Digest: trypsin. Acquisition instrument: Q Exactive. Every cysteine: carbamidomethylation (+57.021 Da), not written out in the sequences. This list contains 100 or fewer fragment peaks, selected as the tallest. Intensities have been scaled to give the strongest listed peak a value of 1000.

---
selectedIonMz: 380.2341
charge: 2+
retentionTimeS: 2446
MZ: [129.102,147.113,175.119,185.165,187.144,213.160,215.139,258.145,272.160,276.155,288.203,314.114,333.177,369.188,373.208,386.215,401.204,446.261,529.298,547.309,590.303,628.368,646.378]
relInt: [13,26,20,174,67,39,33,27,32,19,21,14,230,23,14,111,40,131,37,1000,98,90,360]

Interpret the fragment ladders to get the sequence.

The 2+ precursor at m/z 380.2341 corresponds to a neutral mass of 758.454 Da.

y series read C-terminus first; origin at water plus a proton (19.018):
y1 147.113: +128.095 = K
y2 276.155: +129.042 = E
y3 333.177: +57.022 = G
y4 446.261: +113.084 = L/I
y5 547.309: +101.048 = T
y6 646.378: +99.069 = V
Taking the last y ion from MH+ leaves 113.08 = L/I

Answer: the peptide is LVTLGEK, with calculated mass 758.454 Da. Note that the steps do not separate L from I.

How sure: 99%
Fragment assignments: 147.11 y1, 276.16 y2, 333.18 y3, 446.26 y4, 547.31 y5, 646.38 y6, 213.16 b2, 129.10 y1-H2O, 258.15 y2-H2O, 529.30 y5-H2O, 628.37 y6-H2O, 185.17 a2, 187.14 int. TL-CO, 215.14 int. TL, 272.16 int. TLG, 401.20 int. TLGE